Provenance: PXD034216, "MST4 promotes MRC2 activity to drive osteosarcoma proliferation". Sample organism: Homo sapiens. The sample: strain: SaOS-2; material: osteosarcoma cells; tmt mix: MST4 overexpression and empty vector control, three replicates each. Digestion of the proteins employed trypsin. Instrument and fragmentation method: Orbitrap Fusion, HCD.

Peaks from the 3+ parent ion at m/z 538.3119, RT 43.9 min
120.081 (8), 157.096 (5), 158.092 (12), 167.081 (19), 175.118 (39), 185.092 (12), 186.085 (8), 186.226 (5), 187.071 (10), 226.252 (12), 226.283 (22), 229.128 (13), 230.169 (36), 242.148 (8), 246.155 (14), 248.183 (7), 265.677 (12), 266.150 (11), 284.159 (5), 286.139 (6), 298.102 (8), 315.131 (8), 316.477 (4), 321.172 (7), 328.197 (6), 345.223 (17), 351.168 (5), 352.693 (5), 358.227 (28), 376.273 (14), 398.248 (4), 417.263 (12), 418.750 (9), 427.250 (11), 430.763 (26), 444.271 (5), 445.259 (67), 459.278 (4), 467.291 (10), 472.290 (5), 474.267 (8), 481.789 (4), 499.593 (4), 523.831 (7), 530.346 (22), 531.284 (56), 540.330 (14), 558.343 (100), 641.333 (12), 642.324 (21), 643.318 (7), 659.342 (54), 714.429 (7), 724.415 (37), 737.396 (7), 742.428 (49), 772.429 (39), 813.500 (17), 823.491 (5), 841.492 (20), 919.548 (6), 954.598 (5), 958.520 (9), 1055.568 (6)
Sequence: (+229.16)-QSIPSVLQGEVAR (high, 99%)
Chemical formula: C67[13C]4H122N19[15N]O22 | Intensity explained: 80% | Source protein: Mediator of RNA polymerase II transcription subunit 15 (MED15, Q96RN5) | Location: 672-684 | Organism: Homo sapiens | Precursor neutral mass: 1611.914 Da | Residues whose order the peaks leave open: none
Fragment matches: {"175.118": "y1", "246.155": "y2", "345.223": "y3", "474.267": "y4", "531.284": "y5", "266.150": "y5++", "659.342": "y6", "772.429": "y7", "958.520": "y9", "1055.568": "y10", "358.227": "b1", "445.259": "b2", "558.343": "b3", "742.428": "b5", "841.492": "b6", "158.092": "y1-NH3", "229.128": "y2-NH3", "328.197": "y3-NH3", "641.333": "y6-H2O", "642.324": "y6-NH3", "321.172": "y6-H2O++", "427.250": "b2-H2O", "540.330": "b3-H2O", "724.415": "b5-H2O", "823.491": "b6-H2O", "417.263": "a2", "530.346": "a3", "714.429": "a5", "813.500": "a6", "157.096": "int(PS-CO)", "167.081": "int(PS-H2O)", "185.092": "int(PS)", "186.085": "int(QG)", "187.071": "int(GE)", "242.148": "int(LQ)", "284.159": "int(PSV)", "286.139": "int(GEV)", "315.131": "int(QGE)", "230.169": "cleaved tag"}